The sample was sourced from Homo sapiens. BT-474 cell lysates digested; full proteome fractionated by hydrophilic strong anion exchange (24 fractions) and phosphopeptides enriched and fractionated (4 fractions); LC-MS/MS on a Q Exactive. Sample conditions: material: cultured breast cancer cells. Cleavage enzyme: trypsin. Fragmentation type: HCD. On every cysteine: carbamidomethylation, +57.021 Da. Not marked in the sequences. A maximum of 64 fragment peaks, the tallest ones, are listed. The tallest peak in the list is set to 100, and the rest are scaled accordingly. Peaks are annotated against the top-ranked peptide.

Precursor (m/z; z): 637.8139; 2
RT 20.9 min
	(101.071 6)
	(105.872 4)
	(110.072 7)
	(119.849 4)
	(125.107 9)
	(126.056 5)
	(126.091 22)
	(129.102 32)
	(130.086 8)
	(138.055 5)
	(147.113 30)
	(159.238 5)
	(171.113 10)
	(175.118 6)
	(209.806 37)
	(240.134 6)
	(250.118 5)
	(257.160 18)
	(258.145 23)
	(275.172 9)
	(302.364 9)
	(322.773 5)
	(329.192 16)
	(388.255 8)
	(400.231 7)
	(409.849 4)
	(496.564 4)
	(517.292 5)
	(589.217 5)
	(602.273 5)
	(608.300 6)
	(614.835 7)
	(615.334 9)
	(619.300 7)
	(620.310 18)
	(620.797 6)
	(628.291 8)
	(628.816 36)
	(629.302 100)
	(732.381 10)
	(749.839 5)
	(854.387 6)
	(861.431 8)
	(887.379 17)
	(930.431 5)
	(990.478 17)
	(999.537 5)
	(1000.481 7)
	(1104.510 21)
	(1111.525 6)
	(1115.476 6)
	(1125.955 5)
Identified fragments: 101.071 imm. Q; 129.102 y1-18; 130.086 y1-17; 147.113 y1; 171.113 b1; 257.160 a2; 258.145 y2-17; 275.172 y2; 388.255 y3; 517.292 y4; 628.816 prec-18(2+); 629.302 prec-17(2+); 732.381 y6; 861.431 y7; 887.379 b7; 990.478 y8; 1104.510 y9
Suggested sequence: [Acetyl]-KNEESQEIQK
Certainty: 99%
Precursor error: -1.4 ppm; Intensity explained: 57%; Source protein: Rho-associated protein kinase 2 (ROCK2, O75116); Location: 438-447; Precursor neutral mass: 1273.613 Da; Stretches of unproven order: S5-Q6